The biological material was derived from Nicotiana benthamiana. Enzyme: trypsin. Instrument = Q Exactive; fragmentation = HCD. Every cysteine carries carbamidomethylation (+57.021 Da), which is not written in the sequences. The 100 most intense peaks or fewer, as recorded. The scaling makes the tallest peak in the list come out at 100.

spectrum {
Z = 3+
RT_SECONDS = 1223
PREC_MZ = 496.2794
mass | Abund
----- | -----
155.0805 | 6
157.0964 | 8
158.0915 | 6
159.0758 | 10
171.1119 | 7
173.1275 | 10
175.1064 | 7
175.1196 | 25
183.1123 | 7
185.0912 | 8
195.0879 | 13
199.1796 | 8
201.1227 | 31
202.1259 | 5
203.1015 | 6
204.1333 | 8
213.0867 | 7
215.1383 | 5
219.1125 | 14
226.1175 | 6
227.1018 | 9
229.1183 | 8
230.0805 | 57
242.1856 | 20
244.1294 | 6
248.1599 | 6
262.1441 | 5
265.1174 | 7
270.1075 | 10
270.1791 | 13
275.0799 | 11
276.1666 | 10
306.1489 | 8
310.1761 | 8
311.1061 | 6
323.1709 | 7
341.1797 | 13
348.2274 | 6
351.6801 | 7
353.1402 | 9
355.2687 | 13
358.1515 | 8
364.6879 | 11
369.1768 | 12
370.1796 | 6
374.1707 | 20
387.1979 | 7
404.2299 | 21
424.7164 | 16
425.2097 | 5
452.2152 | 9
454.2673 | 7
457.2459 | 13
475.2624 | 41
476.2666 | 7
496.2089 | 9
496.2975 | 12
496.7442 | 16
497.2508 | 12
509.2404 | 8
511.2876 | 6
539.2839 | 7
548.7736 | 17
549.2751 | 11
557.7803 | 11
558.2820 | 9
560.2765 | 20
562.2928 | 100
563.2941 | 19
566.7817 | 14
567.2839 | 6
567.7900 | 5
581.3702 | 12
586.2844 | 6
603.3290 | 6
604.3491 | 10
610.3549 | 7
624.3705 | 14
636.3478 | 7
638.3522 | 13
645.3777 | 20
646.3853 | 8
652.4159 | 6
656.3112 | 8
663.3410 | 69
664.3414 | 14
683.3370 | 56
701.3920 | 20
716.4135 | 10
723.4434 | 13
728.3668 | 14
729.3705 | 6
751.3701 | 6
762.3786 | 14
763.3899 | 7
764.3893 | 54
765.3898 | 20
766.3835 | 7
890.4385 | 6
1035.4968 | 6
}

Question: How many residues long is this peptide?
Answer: Peptide length = 14 residues.

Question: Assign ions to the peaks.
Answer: 175.1196: y1 +R, 276.1666: y2 +T, 475.2624: y4 +AQ, 562.2928: y5 +S, 663.3410: y6 +T, 764.3893: y7 +T, 1035.4968: y10 +N[Deamidated]GV, 566.7817: y11 2+ +P, 242.1856: b2 +LK, 355.2687: b3 +L, 624.3705: b6 +PN[Deamidated]G, 723.4434: b7 +V, 158.0915: y1-NH3, 387.1979: y3-NH3, 457.2459: y4-H2O, 323.1709: y6-H2O 2+, 557.7803: y11-H2O 2+, 454.2673: b9-H2O 2+, 270.1075: int PN[Deamidated]G, 369.1768: int PN[Deamidated]GV, 370.1796: int PN[Deamidated]GV 13C, 476.2666: y4 13C, 558.2820: y11-H2O 2+ 13C, 563.2941: y5 13C, 567.2839: y11 2+ 13C, 567.7900: y11 2+ 13C2, 664.3414: y6 13C, 765.3898: y7 13C

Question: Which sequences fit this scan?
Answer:
1. LKLPN[Deamidated]GVTTSAQTR, strong

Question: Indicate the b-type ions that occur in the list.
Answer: b2, b3, b6 and b7.

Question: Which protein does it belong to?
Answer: Ferredoxin--nitrite reductase, chloroplastic (LOC104226228, A0A1U7WQE3, Nicotiana sylvestris), residues 135 to 148; number of other genes with the same peptide: 5.

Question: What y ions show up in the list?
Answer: y1, y2, y4, y5, y6, y7, y10 and y11.

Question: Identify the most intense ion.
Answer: m/z 562.2928 is labelled y5, which refers to the last 5 residues (SAQTR), charge 1+.